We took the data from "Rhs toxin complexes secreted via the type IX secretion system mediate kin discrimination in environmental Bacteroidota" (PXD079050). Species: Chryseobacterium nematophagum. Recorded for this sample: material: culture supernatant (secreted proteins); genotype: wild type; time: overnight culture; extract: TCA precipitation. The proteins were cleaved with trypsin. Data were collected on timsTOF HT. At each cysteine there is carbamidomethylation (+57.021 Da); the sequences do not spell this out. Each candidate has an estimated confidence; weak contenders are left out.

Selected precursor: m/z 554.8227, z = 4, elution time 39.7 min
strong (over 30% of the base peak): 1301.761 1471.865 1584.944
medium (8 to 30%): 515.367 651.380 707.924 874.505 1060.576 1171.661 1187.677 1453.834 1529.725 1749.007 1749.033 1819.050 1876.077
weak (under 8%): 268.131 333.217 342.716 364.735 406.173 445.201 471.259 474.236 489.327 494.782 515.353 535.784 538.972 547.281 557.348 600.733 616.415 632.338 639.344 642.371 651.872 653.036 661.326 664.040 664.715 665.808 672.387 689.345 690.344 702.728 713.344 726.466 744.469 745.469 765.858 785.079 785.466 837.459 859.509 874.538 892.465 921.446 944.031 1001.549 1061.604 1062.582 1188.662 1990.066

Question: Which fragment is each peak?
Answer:
515.367: y4
616.415: y5 +T
744.469: y6 +Q
859.509: y7 +D
1060.576: y9 +SN
1188.662: y10 +K
1301.761: y11 +L
651.380: y11 2+
707.924: y12 2+ +I
1471.865: y13 +G
1584.944: y14 +I
874.505: y15 2+ +Y
1819.050: y16 +A
1876.077: y17 +G
664.040: y18 3+ +N
632.338: b6
726.466: y6-H2O
1171.661: y10-NH3
642.371: y11-H2O 2+
1453.834: y13-H2O
406.173: int(NGAY)

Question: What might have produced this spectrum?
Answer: LINGAYIGILKSNDQTIVRK
Match confidence: firm

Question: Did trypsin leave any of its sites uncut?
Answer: 2 missed: after K11 and R19.

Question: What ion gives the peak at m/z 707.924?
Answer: The signal at m/z 707.924 is annotated y12 2+: the last 12 residues (ILKSNDQTIVRK), charge 2+.

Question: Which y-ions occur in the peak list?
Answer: y4, y5, y6, y7, y9, y10, y11, y12, y13, y14, y15, y16, y17 and y18.

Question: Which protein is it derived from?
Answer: T9SS C-terminal target domain-containing protein (D1632_10965, A0A3M7LF37), residues 369 to 388.